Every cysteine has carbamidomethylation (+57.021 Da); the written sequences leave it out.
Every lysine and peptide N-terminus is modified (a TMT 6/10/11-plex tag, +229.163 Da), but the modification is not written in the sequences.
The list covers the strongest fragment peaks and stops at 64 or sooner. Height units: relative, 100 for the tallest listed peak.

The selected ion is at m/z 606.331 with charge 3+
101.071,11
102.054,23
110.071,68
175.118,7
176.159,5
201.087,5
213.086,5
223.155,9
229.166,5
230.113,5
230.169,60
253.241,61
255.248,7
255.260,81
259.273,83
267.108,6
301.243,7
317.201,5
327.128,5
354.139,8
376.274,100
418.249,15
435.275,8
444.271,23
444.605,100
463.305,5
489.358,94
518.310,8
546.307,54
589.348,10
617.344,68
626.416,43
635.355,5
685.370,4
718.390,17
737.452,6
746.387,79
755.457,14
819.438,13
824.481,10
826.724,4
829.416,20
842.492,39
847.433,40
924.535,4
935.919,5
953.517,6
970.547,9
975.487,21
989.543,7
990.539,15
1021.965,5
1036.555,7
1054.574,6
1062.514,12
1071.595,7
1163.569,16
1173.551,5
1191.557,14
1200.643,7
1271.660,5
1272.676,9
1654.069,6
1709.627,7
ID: STQAETQSEHIK - high, 99%
Chemical formula: C71[13C]8H131N19[15N]2O27; Calculated monoisotopic mass: 1815.9732 Da; Explained intensity: 65%; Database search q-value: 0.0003; Source protein: Uncharacterized protein (MGAL_10B000128, A0A8B6DW08); Protein positions: 32-43; Species: Mytilus galloprovincialis
Annotated peaks:
| m/z | ion |
|---|---|
| 101.071 | imm. Q |
| 102.054 | imm. E |
| 110.071 | imm. H |
| 201.087 | internal AE |
| 230.113 | internal TQ |
| 230.169 | whole tag |
| 267.108 | internal EH |
| 317.201 | b1+ |
| 354.139 | internal SEH |
| 376.274 | y1+ |
| 418.249 | b2+ |
| 489.358 | y2+ |
| 518.310 | a3+ |
| 546.307 | b3+ |
| 589.348 | a4+ |
| 617.344 | b4+ |
| 626.416 | y3+ |
| 718.390 | a5+ |
| 737.452 | y4-H2O+ |
| 746.387 | b5+ |
| 755.457 | y4+ |
| 819.438 | a6+ |
| 824.481 | y5-H2O+ |
| 829.416 | b6-H2O+ |
| 842.492 | y5+ |
| 847.433 | b6+ |
| 953.517 | y6-NH3+ |
| 970.547 | y6+ |
| 975.487 | b7+ |
| 1054.574 | y7-NH3+ |
| 1062.514 | b8+ |
| 1071.595 | y7+ |
| 1163.569 | a9+ |
| 1173.551 | b9-H2O+ |
| 1191.557 | b9+ |
| 1200.643 | y8+ |

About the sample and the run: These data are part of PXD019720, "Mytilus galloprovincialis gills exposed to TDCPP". Origin (species): Mytilus galloprovincialis. Experimental condition: run type: fraction series; material: gills; mixed conditions: control, solvent control (acetone) and TDCPP 10 µg/L at 7 and 28 days; extract: high pH reversed-phase peptide fraction; fraction: fraction 4. Digestion of the proteins employed trypsin. MS used: LTQ Orbitrap Elite.